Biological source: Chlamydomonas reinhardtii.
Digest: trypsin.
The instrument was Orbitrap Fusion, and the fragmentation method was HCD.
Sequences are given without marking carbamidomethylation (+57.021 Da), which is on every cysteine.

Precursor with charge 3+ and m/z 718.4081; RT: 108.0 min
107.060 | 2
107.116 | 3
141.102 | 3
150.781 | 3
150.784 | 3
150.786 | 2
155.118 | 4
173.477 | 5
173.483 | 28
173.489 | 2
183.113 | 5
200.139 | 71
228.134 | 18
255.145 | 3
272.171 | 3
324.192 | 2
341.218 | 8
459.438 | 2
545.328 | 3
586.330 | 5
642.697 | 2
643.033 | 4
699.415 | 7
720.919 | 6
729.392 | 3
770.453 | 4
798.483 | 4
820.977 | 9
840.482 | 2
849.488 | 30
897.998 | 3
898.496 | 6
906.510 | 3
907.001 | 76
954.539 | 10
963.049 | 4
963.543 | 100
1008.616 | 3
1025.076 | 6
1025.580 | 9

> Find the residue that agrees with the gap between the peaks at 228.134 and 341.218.
The gap comes to 113.084. The residue that fits is leucine or isoleucine (L/I), residue mass 113.084.

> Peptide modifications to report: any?
Yes, it is modified: deamidation on N4.

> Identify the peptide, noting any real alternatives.
NILN[+0.9840]GTVFREPIVISNIPR - 99%

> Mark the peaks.
* 272.171 = y2
* 586.330 = y5
* 699.415 = y6
* 798.483 = y7
* 1008.616 = y9
* 720.919 = y12++
* 770.453 = y13++
* 820.977 = y14++
* 849.488 = y15++
* 907.001 = y16++
* 963.543 = y17++
* 642.697 = y17+++
* 228.134 = b2
* 341.218 = b3
* 255.145 = y2-NH3
* 840.482 = y15-H2O++
* 897.998 = y16-H2O++
* 898.496 = y16-NH3++
* 954.539 = y17-H2O++
* 324.192 = b3-NH3
* 200.139 = a2
* 643.033 = y17+++ M+1